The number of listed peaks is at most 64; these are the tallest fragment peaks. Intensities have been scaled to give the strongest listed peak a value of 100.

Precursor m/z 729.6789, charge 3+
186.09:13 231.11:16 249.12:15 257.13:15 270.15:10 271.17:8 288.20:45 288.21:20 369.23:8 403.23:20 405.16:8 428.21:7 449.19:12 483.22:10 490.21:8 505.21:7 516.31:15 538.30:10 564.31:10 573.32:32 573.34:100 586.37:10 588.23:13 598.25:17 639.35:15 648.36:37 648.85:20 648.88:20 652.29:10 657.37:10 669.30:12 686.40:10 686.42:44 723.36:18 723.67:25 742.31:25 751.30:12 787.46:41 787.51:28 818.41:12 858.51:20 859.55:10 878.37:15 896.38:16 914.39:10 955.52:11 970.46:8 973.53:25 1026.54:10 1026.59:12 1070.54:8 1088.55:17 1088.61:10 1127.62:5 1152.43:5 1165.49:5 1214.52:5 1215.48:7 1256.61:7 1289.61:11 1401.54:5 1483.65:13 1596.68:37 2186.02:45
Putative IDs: {"FTAYDGSTAGQDDATLGLDLR": "99%"}
Modified residues: none; Chemical formula: C93H143N25O36; Calculated mass: 2186.0128 Da; Precursor mass error: +1.0 ppm; Explained intensity: 50%; Bond coverage: 13 of 20; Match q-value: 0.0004
Peaks accounted for:
231.11	b(2)-18
271.17	y(2)-17
288.20	y(2)
403.23	y(3)
483.22	b(4)
516.31	y(4)
573.34	y(5)
598.25	b(5)
686.42	y(6)
723.36	y(14)^2+
723.67	precursor-18^3+
742.31	b(7)
787.46	y(7)
858.51	y(8)
896.38	b(9)-18
914.39	b(9)
955.52	y(9)-18
973.53	y(9)
1070.54	y(10)-18
1088.55	y(10)
1214.52	b(12)
1256.61	y(12)-17
1596.68	b(16)-18

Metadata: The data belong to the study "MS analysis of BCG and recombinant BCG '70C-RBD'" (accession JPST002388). The sample: organism: Mycobacterium bovis BCG; medium: Sauton medium; extract: SDS-PAGE gel band, in-gel trypsin digest. Peptides were generated by digestion with trypsin. Source instrument: TripleTOF 5600.